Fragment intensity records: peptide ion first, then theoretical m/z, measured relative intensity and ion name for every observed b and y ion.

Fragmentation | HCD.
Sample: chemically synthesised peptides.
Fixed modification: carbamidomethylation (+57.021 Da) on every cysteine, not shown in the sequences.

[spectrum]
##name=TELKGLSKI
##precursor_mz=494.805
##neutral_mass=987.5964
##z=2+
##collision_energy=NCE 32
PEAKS
132.102,15[y(1)]  231.098,100[b(2)]  260.197,15[y(2)]  323.218,6[y(6)^2]  344.182,11[b(3)]  347.229,14[y(3)]  379.760,19[y(7)^2]  429.258,10[b(8)^2]
444.282,7[y(8)^2]  460.313,3[y(4)]  472.277,3[b(4)]  517.334,41[y(5)]  529.298,8[b(5)]  642.382,16[b(6)]  645.429,47[y(6)]  729.414,18[b(7)]
758.513,55[y(7)]  857.509,11[b(8)]  887.556,5[y(8)]

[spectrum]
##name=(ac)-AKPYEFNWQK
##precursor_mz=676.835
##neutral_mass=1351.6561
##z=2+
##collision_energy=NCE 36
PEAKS
147.113,15[y(1)]  242.150,5[b(2)]  275.171,21[y(2)]  339.203,14[b(3)]  426.206,4[y(6)^2]  461.251,28[y(3)]  502.266,3[b(4)]  556.264,15[y(8)^2]
575.294,25[y(4)]  620.311,8[y(9)^2]  631.309,5[b(5)]  722.362,32[y(5)]  778.377,4[b(6)]  851.405,30[y(6)]  892.420,5[b(7)]  1014.468,30[y(7)]
1111.521,100[y(8)]

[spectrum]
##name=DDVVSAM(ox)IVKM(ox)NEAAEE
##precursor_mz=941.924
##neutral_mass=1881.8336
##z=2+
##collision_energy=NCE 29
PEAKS
148.060,13[y(1)]  231.061,18[b(2)]  277.103,18[y(2)]  330.130,100[b(3)]  348.140,11[y(3)]  419.177,13[y(4)]  429.198,25[b(4)]  516.230,9[b(5)]
587.267,11[b(6)]  611.296,5[b(11)^2]  668.318,15[b(12)^2]  732.839,49[b(13)^2]  734.303,20[b(7)]  768.358,9[b(14)^2]  803.876,5[b(15)^2]  847.387,16[b(8)]
937.393,20[y(8)]  946.455,22[b(9)]  1036.462,20[y(9)]  1149.546,5[y(10)]  1221.585,9[b(11)]  1296.581,4[y(11)]  1335.628,4[b(12)]  1454.650,5[y(13)]

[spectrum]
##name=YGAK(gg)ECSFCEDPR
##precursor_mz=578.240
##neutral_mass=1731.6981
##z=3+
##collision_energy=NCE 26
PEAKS
221.092,13[b(2)]  272.172,100[y(2)]  292.129,5[b(3)]  338.640,11[y(5)^2]  387.199,8[y(3)]  412.174,7[y(6)^2]  455.690,8[y(7)^2]  516.241,27[y(4)]
534.267,11[b(4)]  535.705,8[y(8)^2]  609.239,4[b(9)^2]  663.310,11[b(5)]  676.272,74[y(5)]  721.295,6[y(10)^2]  731.274,9[b(11)^2]  756.814,9[y(11)^2]
785.325,17[y(12)^2]  823.340,29[y(6)]  910.372,32[y(7)]  1057.441,15[b(8)]  1070.403,4[y(8)]  1199.446,4[y(9)]

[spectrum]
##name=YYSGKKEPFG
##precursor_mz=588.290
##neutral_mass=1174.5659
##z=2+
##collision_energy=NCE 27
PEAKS
223.108,9[y(2)]  300.145,11[b(5)^2]  320.160,27[y(3)]  327.134,31[b(2)]  381.711,2[y(7)^2]  414.166,7[b(3)]  425.227,43[y(8)^2]  477.240,6[b(8)^2]
506.759,46[y(9)^2]  550.774,13[b(9)^2]  577.298,10[y(5)]  599.282,4[b(5)]  762.414,22[y(7)]  849.446,100[y(8)]  856.420,22[b(7)]  1012.510,12[y(9)]

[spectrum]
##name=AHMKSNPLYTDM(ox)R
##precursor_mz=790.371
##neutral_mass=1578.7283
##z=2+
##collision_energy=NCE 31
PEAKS
175.119,6[y(1)]  209.103,100[b(2)]  322.154,37[y(2)]  340.144,63[b(3)]  468.239,13[b(4)]  538.229,8[y(4)]  555.271,10[b(5)]  620.803,4[y(10)^2]
669.314,21[b(6)]  686.323,15[y(11)^2]  701.292,8[y(5)]  754.853,12[y(12)^2]  814.376,2[y(6)]  879.451,6[b(8)]  911.429,29[y(7)]  1025.472,12[y(8)]
1042.514,4[b(9)]  1112.504,31[y(9)]  1240.599,21[y(10)]  1258.589,17[b(11)]  1371.640,19[y(11)]

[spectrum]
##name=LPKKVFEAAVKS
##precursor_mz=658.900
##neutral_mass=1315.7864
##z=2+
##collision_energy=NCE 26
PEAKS
211.144,15[b(2)]  234.145,65[y(2)]  333.213,10[y(3)]  339.239,20[b(3)]  404.250,7[y(4)]  467.334,14[b(4)]  475.287,12[y(5)]  492.797,17[b(9)^2]
542.332,53[b(10)^2]  553.832,64[y(10)^2]  566.402,13[b(5)]  602.358,100[y(11)^2]  604.330,3[y(6)]  606.379,83[b(11)^2]  713.471,5[b(6)]  751.398,15[y(7)]
842.513,10[b(7)]  850.467,23[y(8)]  913.551,6[b(8)]  978.562,22[y(9)]  984.588,27[b(9)]  1083.656,90[b(10)]  1106.657,18[y(10)]  1203.710,4[y(11)]

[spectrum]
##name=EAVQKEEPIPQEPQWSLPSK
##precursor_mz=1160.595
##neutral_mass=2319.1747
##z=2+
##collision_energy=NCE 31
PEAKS
147.113,11[y(1)]  201.087,13[b(2)]  234.145,11[y(2)]  300.155,12[b(3)]  331.198,100[y(3)]  428.214,12[b(4)]  444.282,13[y(4)]  531.314,14[y(5)]
556.309,5[b(5)]  685.352,28[b(6)]  717.393,9[y(6)]  738.372,5[b(13)^2]  814.394,47[b(7)]  845.452,3[y(7)]  911.447,4[b(8)]  942.504,47[y(8)]
946.991,8[y(16)^2]  1011.021,5[y(17)^2]  1024.531,38[b(9)]  1071.547,8[y(9)]  1249.642,5[b(11)]  1296.658,80[y(11)]  1378.685,12[b(12)]  1409.742,3[y(12)]
1506.795,34[y(13)]  1635.838,9[y(14)]  1764.880,5[y(15)]  1989.992,5[b(17)]

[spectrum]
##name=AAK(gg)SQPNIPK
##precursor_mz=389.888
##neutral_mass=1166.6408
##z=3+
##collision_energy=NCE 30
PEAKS
143.081,25[b(2)]  147.113,17[y(1)]  193.113,6[b(3)^2]  236.629,4[b(4)^2]  244.166,100[y(2)]  284.676,29[y(5)^2]  357.250,12[y(3)]  385.219,28[b(3)]
471.293,10[y(4)]  472.251,9[b(4)]  568.345,62[y(5)]  600.310,6[b(5)]  783.436,7[y(7)]

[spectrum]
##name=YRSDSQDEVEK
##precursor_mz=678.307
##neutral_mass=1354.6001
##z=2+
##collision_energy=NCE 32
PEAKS
147.113,61[y(1)]  276.155,47[y(2)]  320.172,13[b(2)]  369.164,8[b(6)^2]  375.224,21[y(3)]  426.678,19[b(7)^2]  491.199,25[b(8)^2]  504.266,19[y(4)]
522.231,57[b(4)]  540.733,9[b(9)^2]  609.263,8[b(5)]  737.321,14[b(6)]  834.384,26[y(7)]  852.348,61[b(7)]  949.411,5[y(8)]  981.391,100[b(8)]
1036.443,15[y(9)]  1080.459,60[b(9)]  1209.502,58[b(10)]

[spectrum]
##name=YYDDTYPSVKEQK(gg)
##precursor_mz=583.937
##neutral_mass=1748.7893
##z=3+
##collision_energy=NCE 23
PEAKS
261.156,12[y(1)]  327.134,38[b(2)]  389.214,2[y(2)]  442.161,8[b(3)]  465.256,77[y(7)^2]  518.257,2[y(3)]  546.788,15[y(8)^2]  557.188,7[b(4)]
597.312,6[y(9)^2]  646.352,12[y(4)]  654.825,12[y(10)^2]  658.235,21[b(5)]  681.298,2[b(11)^2]  712.339,100[y(11)^2]  793.870,30[y(12)^2]  821.299,11[b(6)]
832.452,12[y(6)]  929.505,60[y(7)]  1092.568,2[y(8)]